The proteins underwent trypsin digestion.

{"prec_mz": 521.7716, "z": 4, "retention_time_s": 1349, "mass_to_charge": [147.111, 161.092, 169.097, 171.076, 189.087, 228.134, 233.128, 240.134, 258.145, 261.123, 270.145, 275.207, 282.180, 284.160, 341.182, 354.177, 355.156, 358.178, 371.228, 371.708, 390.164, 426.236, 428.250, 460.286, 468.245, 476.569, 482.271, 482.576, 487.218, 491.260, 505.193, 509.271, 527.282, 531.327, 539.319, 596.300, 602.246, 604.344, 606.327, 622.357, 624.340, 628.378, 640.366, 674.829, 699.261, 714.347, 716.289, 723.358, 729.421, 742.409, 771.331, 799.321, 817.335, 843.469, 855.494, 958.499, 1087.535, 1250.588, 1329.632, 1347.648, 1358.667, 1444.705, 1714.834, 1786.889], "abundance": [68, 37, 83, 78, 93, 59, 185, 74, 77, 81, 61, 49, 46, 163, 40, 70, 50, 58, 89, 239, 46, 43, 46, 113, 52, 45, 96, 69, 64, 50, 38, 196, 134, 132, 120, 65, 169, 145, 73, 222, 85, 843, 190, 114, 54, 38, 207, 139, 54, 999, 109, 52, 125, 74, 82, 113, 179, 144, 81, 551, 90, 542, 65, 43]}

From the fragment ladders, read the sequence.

Precursor (4+) at m/z 521.7716: neutral mass 2083.057 Da.

y series, C-terminal end first, starting from the mass of water plus a proton (19.018):
y1 147.111: +128.093 = K
y2 275.207: +128.096 = K
y4 460.286: +185.079 = possibly A + N, or G + Q
y5 531.327: +71.041 = A
y6 628.378: +97.051 = P
y7 729.421: +101.043 = T
y8 843.469: +114.048 = N
y9 958.499: +115.030 = D
y10 1087.535: +129.036 = E
y11 1250.588: +163.053 = Y
y12 1347.648: +97.060 = P
y13 1444.705: +97.057 = P
From the final y ion to the whole peptide (MH+): 639.36 = a gap, not read here

Start at 1.007 (a proton) and follow the b series from the N-terminus:
b2 258.145: +257.138 = possibly E + K, or R + T
b? 527.282: +269.137 = a gap, not read here
b? 640.366: +113.084 = L/I

Combined: <gap 257.138><gap 269.137>LPPYEDNTPA<gap 185.079>KK. These steps give only the mass of each gap. Mass does not tell L from I, so L stands for either.

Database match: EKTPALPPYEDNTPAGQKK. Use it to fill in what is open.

The gap of 257.138 is EK, calculated 257.138.
The gap of 269.137 is TPA, calculated 269.138.
The gap of 185.079 is GQ, calculated 185.080.
Total: 2083.059 Da calculated, 2083.057 Da from the precursor.

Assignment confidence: 99%
Assigned peaks: 147.111 (y1), 169.097 (PA internal), 233.128 (PY-CO internal), 240.134 (b2-H2O), 258.145 (b2), 261.123 (PY internal), 270.145 (TPA internal), 275.207 (y2), 282.180 (PAL internal), 341.182 (b3-H2O), 354.177 (PAGQ internal), 358.178 (PPY internal), 390.164 (PYE internal), 460.286 (y4), 482.271 (PAGQK internal), 487.218 (PPYE internal), 505.193 (PYED internal), 509.271 (b5-H2O), 527.282 (b5), 531.327 (y5), 602.246 (PPYED internal), 622.357 (b6-H2O), 628.378 (y6), 640.366 (b6), 714.347 (y13-NH3 2+), 716.289 (PPYEDN internal), 729.421 (y7), 843.469 (y8), 958.499 (y9), 1087.535 (y10), 1250.588 (y11), 1329.632 (y12-H2O), 1347.648 (y12), 1444.705 (y13)